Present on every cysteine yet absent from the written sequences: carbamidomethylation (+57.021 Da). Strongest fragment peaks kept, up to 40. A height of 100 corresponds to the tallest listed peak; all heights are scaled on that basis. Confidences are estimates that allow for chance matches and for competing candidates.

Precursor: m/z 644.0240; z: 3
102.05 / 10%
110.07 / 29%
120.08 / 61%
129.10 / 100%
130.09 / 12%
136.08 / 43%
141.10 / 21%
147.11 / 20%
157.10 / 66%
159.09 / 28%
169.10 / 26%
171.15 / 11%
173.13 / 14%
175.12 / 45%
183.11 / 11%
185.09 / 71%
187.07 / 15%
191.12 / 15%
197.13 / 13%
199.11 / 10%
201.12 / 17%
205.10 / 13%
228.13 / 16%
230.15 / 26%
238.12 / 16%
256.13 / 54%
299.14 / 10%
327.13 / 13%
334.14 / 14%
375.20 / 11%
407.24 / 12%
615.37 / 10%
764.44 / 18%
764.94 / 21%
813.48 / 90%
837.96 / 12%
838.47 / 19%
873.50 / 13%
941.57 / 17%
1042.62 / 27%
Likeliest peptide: SPAFGEVSITKPTVLIDR, probability 90%
Mods: none
Chemical formula: C87H144N22O27
Calculated monoisotopic mass: 1929.0571 Da
Share of listed intensity explained: 68%
Bonds covered: 7 of 17
Observed mass: 1929.050 Da
Residues whose order the peaks leave open: S1-P2, G5-I9, P12-D17
Fragment matches: {"immonium E": 102.05, "immonium F": 120.08, "int. PA-28": 141.10, "a2": 157.10, "int. PA": 169.10, "int. SI-28": 173.13, "y1": 175.12, "int. SI-18": 183.11, "b2": 185.09, "int. GE": 187.07, "int. PT": 199.11, "int. SI": 201.12, "int. FG": 205.10, "a3": 228.13, "int. TK": 230.15, "b3-18": 238.12, "b3": 256.13, "int. FGE": 334.14, "y7^2": 407.24, "y14^2": 764.44, "y14^2 M+1": 764.94, "y7": 813.48, "y15^2": 837.96, "y16^2": 873.50, "y8": 941.57, "y9": 1042.62}

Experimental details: The digestion used trypsin. Spectra were acquired by HCD fragmentation; the instrument was Q Exactive.